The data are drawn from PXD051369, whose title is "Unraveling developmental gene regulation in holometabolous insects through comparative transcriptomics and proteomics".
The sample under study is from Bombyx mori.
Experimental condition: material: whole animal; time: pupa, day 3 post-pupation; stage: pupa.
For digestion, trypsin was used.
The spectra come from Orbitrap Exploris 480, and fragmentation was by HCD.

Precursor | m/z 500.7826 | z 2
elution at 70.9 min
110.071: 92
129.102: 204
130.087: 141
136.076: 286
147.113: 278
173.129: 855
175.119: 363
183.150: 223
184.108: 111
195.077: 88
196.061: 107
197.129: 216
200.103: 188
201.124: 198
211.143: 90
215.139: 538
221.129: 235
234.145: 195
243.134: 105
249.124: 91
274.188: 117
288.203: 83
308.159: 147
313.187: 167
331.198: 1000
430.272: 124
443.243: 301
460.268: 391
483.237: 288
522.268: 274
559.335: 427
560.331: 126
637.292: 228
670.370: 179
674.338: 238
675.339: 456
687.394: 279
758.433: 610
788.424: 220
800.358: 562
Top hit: ELAQVWVR
P(correct): 99%
Runners-up: none
PTMs: none | Elemental formula: C46H73N13O12 | Theoretical neutral mass: 999.5502 Da | Intensity explained: 32% | Bond coverage: 6 of 7 | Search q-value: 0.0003 | Protein's organism: Bombyx mori | Measured neutral mass: 999.551 Da | Residues whose order the peaks leave open: E1-L2
Peaks accounted for: 175.119 (y_1), 215.139 (a_2), 243.134 (b_2), 274.188 (y_2), 313.187 (LAQ internal), 443.243 (y_3-NH3), 460.268 (y_3), 559.335 (y_4), 670.370 (y_5-NH3), 687.394 (y_5), 758.433 (y_6)